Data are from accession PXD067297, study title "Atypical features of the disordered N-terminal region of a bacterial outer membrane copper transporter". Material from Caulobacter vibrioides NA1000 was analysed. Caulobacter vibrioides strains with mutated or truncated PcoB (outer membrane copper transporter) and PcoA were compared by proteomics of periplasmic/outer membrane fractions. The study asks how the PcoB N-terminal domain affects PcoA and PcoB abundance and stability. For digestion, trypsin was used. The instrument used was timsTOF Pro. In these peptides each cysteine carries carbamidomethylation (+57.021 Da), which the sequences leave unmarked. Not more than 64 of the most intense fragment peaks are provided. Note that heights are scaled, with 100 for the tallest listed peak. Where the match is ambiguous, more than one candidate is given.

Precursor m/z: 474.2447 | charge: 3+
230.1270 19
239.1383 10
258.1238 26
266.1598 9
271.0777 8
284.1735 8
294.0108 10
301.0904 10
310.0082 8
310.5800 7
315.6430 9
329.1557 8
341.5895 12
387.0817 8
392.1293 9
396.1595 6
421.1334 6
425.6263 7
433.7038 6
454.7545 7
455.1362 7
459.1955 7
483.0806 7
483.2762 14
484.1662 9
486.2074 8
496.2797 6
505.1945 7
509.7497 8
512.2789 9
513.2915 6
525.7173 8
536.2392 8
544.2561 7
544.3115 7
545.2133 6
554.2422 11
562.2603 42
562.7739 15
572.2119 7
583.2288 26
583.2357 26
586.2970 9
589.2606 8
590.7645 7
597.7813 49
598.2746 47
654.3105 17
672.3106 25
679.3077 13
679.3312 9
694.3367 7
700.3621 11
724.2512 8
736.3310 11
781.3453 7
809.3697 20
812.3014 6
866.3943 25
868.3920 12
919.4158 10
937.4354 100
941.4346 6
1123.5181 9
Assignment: IIAWAGHCEVHK
Reliability: 0.99
Alternative assignments: none
Formula: C64H97N19O16S; Monoisotopic mass: 1419.7081 Da; Mass error: +2.9 ppm; Explained intensity: 39%; Bond coverage: 9 of 11; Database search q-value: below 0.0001; Protein: Quinolinate synthase (nadA, B8H2F3); Location: 209-220; Organism: Caulobacter vibrioides
Peak labels:
m/z 937.4354: y8
m/z 597.7813: y10++
m/z 562.2603: y9++
m/z 672.3106: y5
m/z 866.3943: y7
m/z 809.3697: y6
m/z 654.3105: y11++
m/z 919.4158: y8-H2O
m/z 266.1598: y2-H2O
m/z 1123.5181: y9
m/z 512.2789: y4
m/z 284.1735: y2
m/z 589.2606: y10-NH3++
m/z 433.7038: y7++